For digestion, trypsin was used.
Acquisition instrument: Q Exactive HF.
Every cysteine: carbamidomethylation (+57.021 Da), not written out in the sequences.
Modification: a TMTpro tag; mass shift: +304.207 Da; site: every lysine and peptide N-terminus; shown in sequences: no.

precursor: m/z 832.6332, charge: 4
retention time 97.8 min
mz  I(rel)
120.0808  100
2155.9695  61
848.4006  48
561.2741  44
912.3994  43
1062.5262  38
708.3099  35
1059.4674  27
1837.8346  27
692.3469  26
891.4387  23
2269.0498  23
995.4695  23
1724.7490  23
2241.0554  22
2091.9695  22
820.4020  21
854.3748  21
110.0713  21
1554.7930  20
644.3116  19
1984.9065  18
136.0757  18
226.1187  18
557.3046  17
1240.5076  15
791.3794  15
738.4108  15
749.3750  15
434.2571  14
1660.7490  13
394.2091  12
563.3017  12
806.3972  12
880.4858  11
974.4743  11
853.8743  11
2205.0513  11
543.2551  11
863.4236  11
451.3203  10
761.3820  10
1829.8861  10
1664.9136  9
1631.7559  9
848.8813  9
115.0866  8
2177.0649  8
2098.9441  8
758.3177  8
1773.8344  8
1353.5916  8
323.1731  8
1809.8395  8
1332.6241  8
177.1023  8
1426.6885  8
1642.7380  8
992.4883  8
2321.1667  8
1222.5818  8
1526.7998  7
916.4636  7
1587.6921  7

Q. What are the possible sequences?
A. EGSGGGGGM(ox)DDIFSHIFGGGLFGFM(ox)GNQSR (prob. 99%)

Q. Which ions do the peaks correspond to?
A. y5 (561.2741); y6 (708.3099); y8 (912.3994); y9 (1059.4674); b1 (434.2571); b5 (692.3469); b6 (749.3750); b7 (806.3972); b8 (863.4236); b11 (1240.5076); b12 (1353.5916); b14 (1587.6921); b15 (1724.7490); b16 (1837.8346); b17 (1984.9065); b19 (2098.9441); b20 (2155.9695); b21 (2269.0498); y6-CH4SO (644.3116); y7-CH4SO (791.3794); y8-CH4SO (848.4006); y9-CH4SO (995.4695); y14-CH4SO (1426.6885); y17-H2O (1809.8395); b15-CH4SO (1660.7490); b15-H2O^2 (853.8743); b16-CH4SO (1773.8344); b20-CH4SO (2091.9695); b21-CH4SO (2205.0513); a21 (2241.0554); imm H (110.0713); imm F (120.0808); b15-H2O^2 13C (854.3748)

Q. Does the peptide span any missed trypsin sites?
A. No.